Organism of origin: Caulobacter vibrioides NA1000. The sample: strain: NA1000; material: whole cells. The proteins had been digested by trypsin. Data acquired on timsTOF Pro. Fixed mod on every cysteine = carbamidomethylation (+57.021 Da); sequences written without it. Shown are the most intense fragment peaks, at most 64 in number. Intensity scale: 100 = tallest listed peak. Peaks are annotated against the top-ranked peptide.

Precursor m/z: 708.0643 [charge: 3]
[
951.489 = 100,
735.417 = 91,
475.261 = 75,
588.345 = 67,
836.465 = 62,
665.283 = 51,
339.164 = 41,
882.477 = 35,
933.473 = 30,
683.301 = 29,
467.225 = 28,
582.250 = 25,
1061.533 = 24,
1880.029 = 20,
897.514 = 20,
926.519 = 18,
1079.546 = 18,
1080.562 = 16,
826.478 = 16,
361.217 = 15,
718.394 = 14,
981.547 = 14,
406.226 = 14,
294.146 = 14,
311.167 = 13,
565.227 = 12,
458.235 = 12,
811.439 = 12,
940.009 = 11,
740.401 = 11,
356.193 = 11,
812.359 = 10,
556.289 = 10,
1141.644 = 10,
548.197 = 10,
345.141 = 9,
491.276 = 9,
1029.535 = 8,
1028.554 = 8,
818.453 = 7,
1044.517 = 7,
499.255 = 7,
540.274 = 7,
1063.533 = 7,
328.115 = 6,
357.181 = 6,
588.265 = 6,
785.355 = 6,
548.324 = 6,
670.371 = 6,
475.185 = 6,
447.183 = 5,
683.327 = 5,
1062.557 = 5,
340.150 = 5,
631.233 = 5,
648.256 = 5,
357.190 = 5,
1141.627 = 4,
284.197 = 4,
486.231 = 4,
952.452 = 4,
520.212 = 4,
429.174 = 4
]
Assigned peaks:
882.477 → b(9)+
897.514 → y(8)+
926.519 → y(18)++
826.478 → y(7)+
361.217 → y(6)-H2O++
981.547 → b(10)+
406.226 → b(8)++
811.439 → b(8)+
940.009 → b(18)++
740.401 → b(7)+
556.289 → b(5)+
1141.644 → y(10)+
491.276 → b(10)++
1028.554 → y(9)+
499.255 → b(4)+
Candidate peptides:
1) RNLDGLAAAVLMASERPIPK | 0.99
Modifications: none
Formula: C92H160N28O27S
Error: -0.8 ppm
Share of listed intensity explained: 18%
Backbone bonds with an ion: 11 of 19
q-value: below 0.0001
Taxon: Caulobacter vibrioides